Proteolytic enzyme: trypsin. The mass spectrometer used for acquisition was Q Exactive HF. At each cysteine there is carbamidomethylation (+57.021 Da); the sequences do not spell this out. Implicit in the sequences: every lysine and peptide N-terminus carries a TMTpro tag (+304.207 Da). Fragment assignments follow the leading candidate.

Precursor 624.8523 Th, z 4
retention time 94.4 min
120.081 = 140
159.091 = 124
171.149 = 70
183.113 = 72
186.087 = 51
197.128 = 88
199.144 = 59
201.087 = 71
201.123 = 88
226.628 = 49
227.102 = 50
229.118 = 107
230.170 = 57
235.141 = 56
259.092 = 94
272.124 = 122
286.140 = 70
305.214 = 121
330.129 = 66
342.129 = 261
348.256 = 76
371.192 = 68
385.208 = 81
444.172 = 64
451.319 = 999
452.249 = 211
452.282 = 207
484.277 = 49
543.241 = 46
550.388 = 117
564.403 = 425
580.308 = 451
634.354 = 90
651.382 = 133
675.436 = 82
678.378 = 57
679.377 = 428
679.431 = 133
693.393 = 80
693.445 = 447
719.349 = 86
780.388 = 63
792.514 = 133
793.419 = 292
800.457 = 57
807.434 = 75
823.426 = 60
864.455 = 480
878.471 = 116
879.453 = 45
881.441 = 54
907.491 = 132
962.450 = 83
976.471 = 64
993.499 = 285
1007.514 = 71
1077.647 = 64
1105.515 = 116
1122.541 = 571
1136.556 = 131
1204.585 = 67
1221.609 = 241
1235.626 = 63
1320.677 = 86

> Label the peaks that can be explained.
451.319 → y1 +K
564.403 → y2 +I
693.445 → y3 +E
792.514 → y4 +V
1077.647 → y7 +GDL
452.249 → b1 +M(+15.99)
580.308 → b2 +Q
679.377 → b3 +V
793.419 → b4 +N
864.455 → b5 +A
993.499 → b6 +E
1122.541 → b7 +E
1221.609 → b8 +V
1320.677 → b9 +V
675.436 → y3-H2O
800.457 → b5-CH4SO
976.471 → b6-NH3
1105.515 → b7-NH3
1204.585 → b8-NH3
651.382 → a3
171.149 → int(VV-CO)
186.087 → int(NA)
199.144 → int(VV)
201.087 → int(AE)
201.123 → int(EV-CO)
229.118 → int(EV)
259.092 → int(EE)
272.124 → int(VGD)
286.140 → int(GDL)
330.129 → int(AEE)
371.192 → int(VVGD)
385.208 → int(VGDL)
444.172 → int(NAEE)
305.214 → intact tag

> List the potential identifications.
M(+15.99)QVNAEEVVVGDLVEIK (prob. 99%)

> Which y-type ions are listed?
y1, y2, y3, y4 and y7.